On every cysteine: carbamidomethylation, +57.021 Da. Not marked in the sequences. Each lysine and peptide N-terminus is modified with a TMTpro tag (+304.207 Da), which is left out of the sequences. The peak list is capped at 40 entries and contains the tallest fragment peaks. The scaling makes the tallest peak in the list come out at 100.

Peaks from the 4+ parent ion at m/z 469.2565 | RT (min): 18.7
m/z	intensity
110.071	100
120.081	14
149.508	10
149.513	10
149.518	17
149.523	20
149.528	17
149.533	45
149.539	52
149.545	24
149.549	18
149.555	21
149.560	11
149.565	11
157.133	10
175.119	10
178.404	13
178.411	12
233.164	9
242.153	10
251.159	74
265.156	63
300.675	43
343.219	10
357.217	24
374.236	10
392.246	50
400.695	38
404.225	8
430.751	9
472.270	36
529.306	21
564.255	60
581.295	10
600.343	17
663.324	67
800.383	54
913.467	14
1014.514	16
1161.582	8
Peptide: SHAIFTIHVCQTR
ID confidence: confident, 99%
Formula: C76[13C]7H133N23[15N]2O22S; Precursor mass error: +0.8 ppm; Share of listed intensity explained: 62%; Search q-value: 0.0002; Source protein: Kinesin-like protein KIF21A (KIF21A, Q7Z4S6); Residues: 226-238; Species: Homo sapiens; Stretches of unproven order: Q11-T12
Peaks accounted for: Imm-H at 110.071 | y5 at 663.324 | b2²⁺ at 265.156 | y4 at 564.255 | y6 at 800.383 | b1 at 392.246 | b3²⁺ at 300.675 | y6²⁺ at 400.695 | b6-H2O²⁺ at 472.270 | b4²⁺ at 357.217 | b2 at 529.306 | b3 at 600.343 | y8 at 1014.514 | y7 at 913.467 | Imm-F at 120.081 | y9²⁺ at 581.295 | y1 at 175.119 | b5²⁺ at 430.751 | y9 at 1161.582 | y3 at 404.225

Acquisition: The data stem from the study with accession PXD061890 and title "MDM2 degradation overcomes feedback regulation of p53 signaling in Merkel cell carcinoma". The biological source of the sample is Homo sapiens. Digest: trypsin. Acquisition details: instrument Orbitrap Fusion Lumos, fragmentation HCD.